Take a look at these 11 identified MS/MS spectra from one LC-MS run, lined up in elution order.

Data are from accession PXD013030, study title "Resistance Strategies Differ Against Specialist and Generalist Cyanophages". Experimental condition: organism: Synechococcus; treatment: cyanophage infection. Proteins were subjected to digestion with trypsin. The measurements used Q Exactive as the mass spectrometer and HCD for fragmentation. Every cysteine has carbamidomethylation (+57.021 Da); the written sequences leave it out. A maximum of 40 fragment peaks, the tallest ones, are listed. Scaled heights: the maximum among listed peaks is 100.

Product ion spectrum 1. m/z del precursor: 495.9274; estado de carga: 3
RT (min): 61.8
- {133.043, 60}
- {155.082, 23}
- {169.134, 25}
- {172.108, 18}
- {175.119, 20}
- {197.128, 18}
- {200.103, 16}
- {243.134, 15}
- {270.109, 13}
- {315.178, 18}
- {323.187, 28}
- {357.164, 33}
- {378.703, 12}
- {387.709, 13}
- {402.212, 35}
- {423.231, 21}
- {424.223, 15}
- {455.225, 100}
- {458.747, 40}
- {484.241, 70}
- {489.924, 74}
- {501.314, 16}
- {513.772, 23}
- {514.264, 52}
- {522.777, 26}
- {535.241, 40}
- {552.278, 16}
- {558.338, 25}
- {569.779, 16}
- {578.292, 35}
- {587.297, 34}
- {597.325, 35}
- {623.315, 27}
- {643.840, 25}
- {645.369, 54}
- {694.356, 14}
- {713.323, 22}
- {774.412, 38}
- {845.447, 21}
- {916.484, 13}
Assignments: y1 (175.12); y4 (501.31); y5 (558.34); y6 (645.37); y6^2+ (323.19); y7 (774.41); y7^2+ (387.71); y8 (845.45); y8^2+ (423.23); y9 (916.48); y9^2+ (458.75); y10^2+ (522.78); y11^2+ (587.30); y12^2+ (643.84); b2 (200.10); y7-H2O^2+ (378.70); y10-H2O^2+ (513.77); y10-NH3^2+ (514.26); y11-H2O^2+ (578.29); b4-H2O (424.22); b5-H2O (552.28); b6-H2O (623.32); b7-H2O (694.36); a2 (172.11); precursor-H2O^3+ (489.92); int(GP) (155.08); int(LE) (243.13)
Best hit: QALEQAAESGPTKR
Estimated confidence: 0.99
PTMs: none
Mass error: +1.4 ppm
Matched intensity: 60%

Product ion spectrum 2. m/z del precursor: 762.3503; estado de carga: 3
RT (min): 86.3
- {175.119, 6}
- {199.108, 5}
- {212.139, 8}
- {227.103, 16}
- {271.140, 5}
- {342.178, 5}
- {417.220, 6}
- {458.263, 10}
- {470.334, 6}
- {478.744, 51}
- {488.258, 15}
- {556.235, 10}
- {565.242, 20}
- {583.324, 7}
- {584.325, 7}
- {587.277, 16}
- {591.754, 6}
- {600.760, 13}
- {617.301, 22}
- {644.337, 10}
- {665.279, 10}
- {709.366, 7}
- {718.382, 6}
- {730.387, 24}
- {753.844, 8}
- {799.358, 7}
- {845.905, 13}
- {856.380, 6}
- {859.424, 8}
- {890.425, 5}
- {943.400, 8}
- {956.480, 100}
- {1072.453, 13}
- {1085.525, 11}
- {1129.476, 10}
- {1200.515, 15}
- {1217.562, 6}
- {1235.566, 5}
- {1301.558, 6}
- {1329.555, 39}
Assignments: y1 (175.12); y4 (417.22); y5 (488.26); y6 (617.30); y7 (730.39); y8 (859.42); y9 (956.48); y9^2+ (478.74); y10 (1085.53); b5 (587.28); b7 (799.36); b8 (856.38); b10 (1072.45); b11 (1129.48); b11^2+ (565.24); b12 (1200.52); b12^2+ (600.76); b13 (1329.56); b13^2+ (665.28); b11-H2O^2+ (556.24); b12-H2O^2+ (591.75); a13 (1301.56); int(EP-CO) (199.11); int(EP) (227.10)
Best hit: TAREEPDGSEGAEPEIEANAGR
Estimated confidence: 0.99
PTMs: none
Mass error: +3.8 ppm
Matched intensity: 79%

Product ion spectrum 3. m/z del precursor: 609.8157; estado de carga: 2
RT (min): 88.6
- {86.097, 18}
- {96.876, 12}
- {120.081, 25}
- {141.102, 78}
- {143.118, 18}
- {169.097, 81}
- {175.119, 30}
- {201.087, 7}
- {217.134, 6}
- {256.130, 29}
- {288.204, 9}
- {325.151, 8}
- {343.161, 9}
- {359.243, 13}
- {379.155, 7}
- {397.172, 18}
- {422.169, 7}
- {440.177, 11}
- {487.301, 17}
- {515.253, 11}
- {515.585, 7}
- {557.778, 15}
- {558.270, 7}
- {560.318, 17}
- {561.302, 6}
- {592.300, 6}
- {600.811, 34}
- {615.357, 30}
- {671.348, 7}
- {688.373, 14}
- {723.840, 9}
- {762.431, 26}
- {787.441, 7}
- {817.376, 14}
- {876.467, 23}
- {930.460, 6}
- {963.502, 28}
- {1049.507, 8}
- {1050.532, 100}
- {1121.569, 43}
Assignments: y1 (175.12); y2 (288.20); y3 (359.24); y4 (487.30); y5 (615.36); y6 (762.43); y7 (876.47); y8 (963.50); y9 (1050.53); y10 (1121.57); b2 (169.10); b3 (256.13); b4 (343.16); b4-H2O (325.15); b5-NH3 (440.18); a2 (141.10); precursor-H2O^2+ (600.81); immonium L/I (86.10); immonium F (120.08)
Best hit: PASSNFQQAIR
Estimated confidence: 0.99
PTMs: none
Mass error: +1.3 ppm
Matched intensity: 74%

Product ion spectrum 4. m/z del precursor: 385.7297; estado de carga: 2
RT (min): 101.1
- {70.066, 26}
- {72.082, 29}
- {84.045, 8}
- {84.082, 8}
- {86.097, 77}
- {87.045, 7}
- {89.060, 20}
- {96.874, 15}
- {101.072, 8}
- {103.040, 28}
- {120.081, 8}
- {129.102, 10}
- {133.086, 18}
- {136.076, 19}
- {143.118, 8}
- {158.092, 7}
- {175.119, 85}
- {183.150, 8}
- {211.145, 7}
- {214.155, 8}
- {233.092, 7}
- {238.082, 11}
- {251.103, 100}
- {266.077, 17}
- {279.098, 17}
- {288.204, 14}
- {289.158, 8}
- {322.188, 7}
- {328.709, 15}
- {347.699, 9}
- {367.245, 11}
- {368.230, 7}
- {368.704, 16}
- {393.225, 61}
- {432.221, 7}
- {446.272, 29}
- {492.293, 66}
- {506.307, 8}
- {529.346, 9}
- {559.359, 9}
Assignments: y1 (175.12); y2 (288.20); y4 (446.27); y5 (559.36); y6^2+ (328.71); y1-NH3 (158.09); immonium P (70.07); immonium L/I (86.10)
Best hit: NPLSALR
Estimated confidence: 0.99
PTMs: none
Mass error: +0.3 ppm
Matched intensity: 32%

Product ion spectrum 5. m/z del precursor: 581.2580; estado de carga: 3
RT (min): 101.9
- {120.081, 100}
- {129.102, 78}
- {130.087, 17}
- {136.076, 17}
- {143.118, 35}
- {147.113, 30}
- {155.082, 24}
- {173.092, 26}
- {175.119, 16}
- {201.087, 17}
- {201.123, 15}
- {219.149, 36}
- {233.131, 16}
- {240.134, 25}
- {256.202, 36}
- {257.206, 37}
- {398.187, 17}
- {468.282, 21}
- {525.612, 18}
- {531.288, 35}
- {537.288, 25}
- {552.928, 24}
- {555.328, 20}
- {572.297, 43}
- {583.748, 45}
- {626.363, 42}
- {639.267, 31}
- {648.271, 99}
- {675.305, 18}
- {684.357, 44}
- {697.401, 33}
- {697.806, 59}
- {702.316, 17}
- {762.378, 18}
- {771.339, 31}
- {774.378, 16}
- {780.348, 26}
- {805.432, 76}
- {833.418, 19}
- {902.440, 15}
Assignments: y1 (147.11); y9^2+ (583.75); y10^2+ (648.27); y11^2+ (697.81); y12^2+ (771.34); b2 (201.09); y1-H2O (129.10); y1-NH3 (130.09); y10-H2O^2+ (639.27); a2 (173.09); immonium F (120.08)
Best hit: EAFVEMCDDRDVQK
Estimated confidence: 0.90
PTMs: only the fixed ones
Mass error: +4.3 ppm
Matched intensity: 40%

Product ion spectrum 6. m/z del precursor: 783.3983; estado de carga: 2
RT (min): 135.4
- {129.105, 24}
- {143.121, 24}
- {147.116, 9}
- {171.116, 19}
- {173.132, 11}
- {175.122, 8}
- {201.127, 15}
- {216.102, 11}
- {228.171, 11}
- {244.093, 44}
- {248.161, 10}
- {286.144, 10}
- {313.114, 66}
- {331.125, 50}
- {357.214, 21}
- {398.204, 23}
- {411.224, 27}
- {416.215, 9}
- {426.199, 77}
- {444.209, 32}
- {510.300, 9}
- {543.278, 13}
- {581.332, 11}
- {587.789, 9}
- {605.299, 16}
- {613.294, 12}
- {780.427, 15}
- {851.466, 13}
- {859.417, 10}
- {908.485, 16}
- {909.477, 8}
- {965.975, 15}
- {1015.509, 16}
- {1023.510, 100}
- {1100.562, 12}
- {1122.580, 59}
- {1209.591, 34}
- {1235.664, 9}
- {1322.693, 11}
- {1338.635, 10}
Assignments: y10 (1209.59); y10^2+ (605.30); y11 (1338.64); b2 (228.17); b3 (357.21)
Best hit: VKEPQSEEFGFLR
Estimated confidence: 0.90
PTMs: none
Mass error: -4.2 ppm
Matched intensity: 10%

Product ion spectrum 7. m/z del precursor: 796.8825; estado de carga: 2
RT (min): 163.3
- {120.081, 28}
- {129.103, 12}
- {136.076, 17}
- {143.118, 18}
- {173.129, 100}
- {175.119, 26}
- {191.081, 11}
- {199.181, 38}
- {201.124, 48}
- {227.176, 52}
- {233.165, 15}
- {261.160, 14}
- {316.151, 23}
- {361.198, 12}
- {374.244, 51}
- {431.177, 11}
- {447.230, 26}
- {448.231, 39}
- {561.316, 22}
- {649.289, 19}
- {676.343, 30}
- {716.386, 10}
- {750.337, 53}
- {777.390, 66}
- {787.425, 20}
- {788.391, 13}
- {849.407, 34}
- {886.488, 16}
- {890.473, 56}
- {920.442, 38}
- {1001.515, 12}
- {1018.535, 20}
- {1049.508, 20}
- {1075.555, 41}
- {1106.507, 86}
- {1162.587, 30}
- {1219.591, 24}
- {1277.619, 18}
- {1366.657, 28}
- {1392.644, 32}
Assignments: y1 (175.12); y2 (361.20); y3 (448.23); y4 (561.32); y5 (676.34); y6 (777.39); y7 (890.47); y8 (1018.54); y9 (1075.56); y10 (1162.59); y11 (1277.62); y12 (1392.64); b2 (201.12); b3 (316.15); b4 (431.18); y8-NH3 (1001.52); a2 (173.13)
Best hit: SLDDSGQLTDLSWR
Estimated confidence: 0.99
PTMs: none
Mass error: +1.7 ppm
Matched intensity: 47%
Likely interfering peptide: IIFLGEAVTSDSANR (2+, m/z 796.92): b2 (227.18); b3 (374.24); y4 (447.23); y6 (649.29); y7 (750.34); y8 (849.41); y9 (920.44); y11 (1106.51); y12 (1219.59); y13 (1366.66)

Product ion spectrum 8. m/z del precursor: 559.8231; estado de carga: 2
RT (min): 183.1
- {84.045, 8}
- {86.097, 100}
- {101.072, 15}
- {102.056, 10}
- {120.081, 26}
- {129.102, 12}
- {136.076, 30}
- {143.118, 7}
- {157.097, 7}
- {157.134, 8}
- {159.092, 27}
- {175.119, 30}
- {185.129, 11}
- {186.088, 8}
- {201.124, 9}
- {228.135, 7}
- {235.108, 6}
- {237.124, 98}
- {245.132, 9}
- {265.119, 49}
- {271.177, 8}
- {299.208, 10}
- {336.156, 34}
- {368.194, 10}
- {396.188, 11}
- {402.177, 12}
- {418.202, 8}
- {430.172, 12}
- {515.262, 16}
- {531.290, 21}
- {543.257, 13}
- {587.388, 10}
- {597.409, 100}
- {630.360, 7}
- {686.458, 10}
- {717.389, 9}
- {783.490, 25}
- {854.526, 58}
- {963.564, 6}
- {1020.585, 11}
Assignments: y1 (175.12); y5 (597.41); y5^2+ (299.21); y6 (783.49); y7 (854.53); b2 (265.12); b3 (336.16); y2-NH3 (271.18); a2 (237.12); int(YA) (235.11); immonium L/I (86.10); immonium Y (136.08); immonium W (159.09)
Best hit: TYAWPIVLR
Estimated confidence: 0.99
PTMs: none
Mass error: +2.9 ppm
Matched intensity: 66%

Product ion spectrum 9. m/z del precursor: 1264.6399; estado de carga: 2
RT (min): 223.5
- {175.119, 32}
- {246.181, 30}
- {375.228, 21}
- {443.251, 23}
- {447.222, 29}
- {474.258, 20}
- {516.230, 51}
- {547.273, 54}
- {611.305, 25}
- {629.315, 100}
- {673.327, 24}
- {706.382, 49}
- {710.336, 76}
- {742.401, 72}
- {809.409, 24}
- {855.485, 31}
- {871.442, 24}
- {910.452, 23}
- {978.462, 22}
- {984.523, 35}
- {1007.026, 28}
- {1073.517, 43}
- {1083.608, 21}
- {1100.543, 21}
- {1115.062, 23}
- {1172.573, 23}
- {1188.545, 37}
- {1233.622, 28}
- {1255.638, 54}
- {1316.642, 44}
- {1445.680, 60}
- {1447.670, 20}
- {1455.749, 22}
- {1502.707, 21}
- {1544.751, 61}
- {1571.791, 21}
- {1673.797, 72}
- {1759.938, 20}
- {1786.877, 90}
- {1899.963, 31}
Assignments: y2 (246.18); y3 (375.23); y5 (547.27); y6 (710.34); y7 (809.41); y8 (910.45); y9 (1073.52); y10 (1188.55); y11 (1316.64); y12 (1445.68); y13 (1544.75); y14 (1673.80); y15 (1786.88); y16 (1899.96); y17^2+ (1007.03); y19^2+ (1115.06); y20^2+ (1172.57); b5 (516.23); b6 (629.32); b7 (742.40); b8 (855.49); b9 (984.52); b13 (1455.75); b6-H2O (611.31); precursor-H2O^2+ (1255.64); int(TDLI) (443.25)
Best hit: LADTDLILEVEKDYTVYGDEVK
Estimated confidence: 0.99
PTMs: none
Mass error: +2.8 ppm
Matched intensity: 77%

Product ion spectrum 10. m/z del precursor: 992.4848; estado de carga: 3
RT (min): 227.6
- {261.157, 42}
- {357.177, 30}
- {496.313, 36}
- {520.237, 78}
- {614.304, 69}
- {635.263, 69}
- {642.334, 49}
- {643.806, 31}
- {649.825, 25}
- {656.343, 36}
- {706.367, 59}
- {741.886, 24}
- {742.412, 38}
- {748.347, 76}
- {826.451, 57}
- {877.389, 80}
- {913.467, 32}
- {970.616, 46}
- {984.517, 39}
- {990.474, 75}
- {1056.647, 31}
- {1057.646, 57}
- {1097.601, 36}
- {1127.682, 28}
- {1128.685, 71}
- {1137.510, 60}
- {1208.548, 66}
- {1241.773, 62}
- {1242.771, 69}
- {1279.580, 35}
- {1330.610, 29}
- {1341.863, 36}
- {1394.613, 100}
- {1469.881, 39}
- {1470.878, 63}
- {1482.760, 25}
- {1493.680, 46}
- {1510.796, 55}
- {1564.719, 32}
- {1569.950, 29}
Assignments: y2 (261.16); y5 (520.24); y6 (635.26); y7 (748.35); y8 (877.39); y9 (990.47); y10 (1137.51); y11 (1208.55); y12 (1279.58); y13 (1394.61); y14 (1493.68); y15 (1564.72); b5 (496.31); b6 (656.34); b8 (826.45); b10 (984.52); b11 (1097.60); b15 (1482.76); y13-CH4SO (1330.61); int(LDQ) (357.18)
Best hit: IAPTLCGLSALDQAAVDAAM(+15.99)LELDGSDNK
Estimated confidence: 0.99
PTMs: oxidation on M20
Mass error: +2.1 ppm
Matched intensity: 53%

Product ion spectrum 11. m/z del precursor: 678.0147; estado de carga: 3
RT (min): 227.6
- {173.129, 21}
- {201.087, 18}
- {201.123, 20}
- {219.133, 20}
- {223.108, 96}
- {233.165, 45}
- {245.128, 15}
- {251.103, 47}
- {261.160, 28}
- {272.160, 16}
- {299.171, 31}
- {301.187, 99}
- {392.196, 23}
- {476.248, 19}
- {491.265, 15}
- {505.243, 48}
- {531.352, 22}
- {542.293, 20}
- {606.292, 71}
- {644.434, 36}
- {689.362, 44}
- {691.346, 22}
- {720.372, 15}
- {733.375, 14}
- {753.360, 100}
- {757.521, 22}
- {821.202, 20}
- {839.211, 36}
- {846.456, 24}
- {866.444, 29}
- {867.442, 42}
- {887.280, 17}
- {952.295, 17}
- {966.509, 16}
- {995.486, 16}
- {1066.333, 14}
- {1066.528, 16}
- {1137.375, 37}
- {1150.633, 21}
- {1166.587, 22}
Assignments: y3 (301.19); y5 (505.24); y6 (606.29); y7 (753.36); y8 (866.44); y9 (995.49); y10 (1066.53); b2 (261.16); b4 (476.25); b6 (720.37); b7 (867.44); b8 (966.51); b10 (1166.59); y6-CH4SO (542.29); y7-CH4SO (689.36); a2 (233.17); int(LS-CO) (173.13); int(AE) (201.09); int(LS) (201.12); int(PF) (245.13); int(PFF) (392.20); int(PFFV) (491.27); int(PFFVAE) (691.35)
Best hit: FLSQPFFVAEIFTGM(+15.99)PGK
Estimated confidence: 0.99
PTMs: oxidation on M15
Mass error: +2.3 ppm
Matched intensity: 61%